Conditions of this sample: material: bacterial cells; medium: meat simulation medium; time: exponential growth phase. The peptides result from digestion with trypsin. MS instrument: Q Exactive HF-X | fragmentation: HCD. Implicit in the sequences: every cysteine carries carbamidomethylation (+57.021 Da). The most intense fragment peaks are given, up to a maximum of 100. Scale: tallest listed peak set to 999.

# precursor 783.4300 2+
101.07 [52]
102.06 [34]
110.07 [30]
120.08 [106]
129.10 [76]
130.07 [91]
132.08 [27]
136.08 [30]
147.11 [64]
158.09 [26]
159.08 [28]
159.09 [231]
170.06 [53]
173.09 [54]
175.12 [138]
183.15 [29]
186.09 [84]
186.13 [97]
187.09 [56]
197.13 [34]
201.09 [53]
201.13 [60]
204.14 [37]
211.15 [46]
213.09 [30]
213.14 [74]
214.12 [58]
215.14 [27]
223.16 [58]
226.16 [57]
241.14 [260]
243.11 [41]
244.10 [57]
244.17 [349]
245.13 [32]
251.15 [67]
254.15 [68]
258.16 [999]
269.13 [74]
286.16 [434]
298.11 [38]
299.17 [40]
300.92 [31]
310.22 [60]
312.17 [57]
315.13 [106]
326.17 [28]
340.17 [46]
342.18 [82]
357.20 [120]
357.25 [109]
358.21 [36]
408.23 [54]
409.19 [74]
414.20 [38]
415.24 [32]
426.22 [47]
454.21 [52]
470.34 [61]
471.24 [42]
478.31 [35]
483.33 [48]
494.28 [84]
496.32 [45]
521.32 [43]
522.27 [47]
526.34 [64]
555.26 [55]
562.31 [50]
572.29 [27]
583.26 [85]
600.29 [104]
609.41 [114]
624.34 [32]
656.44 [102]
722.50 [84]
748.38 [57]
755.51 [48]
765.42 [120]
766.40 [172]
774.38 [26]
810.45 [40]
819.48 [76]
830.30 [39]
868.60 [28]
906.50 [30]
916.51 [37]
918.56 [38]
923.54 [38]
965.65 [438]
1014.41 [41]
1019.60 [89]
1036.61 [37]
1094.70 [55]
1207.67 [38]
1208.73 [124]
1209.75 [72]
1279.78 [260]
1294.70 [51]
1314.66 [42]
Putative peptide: ASISGMTVAQVLGFGK
Estimated confidence: high
Alternative assignments: none in contention
Monoisotopic mass: 1564.8283 Da
Precursor error: +10.9 ppm
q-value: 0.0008
Precursor neutral mass: 1564.845 Da
Assigned peaks:
101.07	imm. Q
120.08	imm. F
129.10	y1-H2O
147.11	y1
159.08	b2
204.14	y2
244.17	a3
254.15	b3-H2O
408.23	y4
521.32	y5
819.48	y8
918.56	y9
1019.60	y10
1207.67	y12
1294.70	y13
Apparently also in the isolation window: WVANEPLVSVILPK [z=2] - b2 286.16, b3 357.20, y3 357.25, y4 470.34, b4 471.24, b5 600.29, y6 656.44, y7 755.51, y8 868.60, y9 965.65, y10 1094.70, y12 1279.78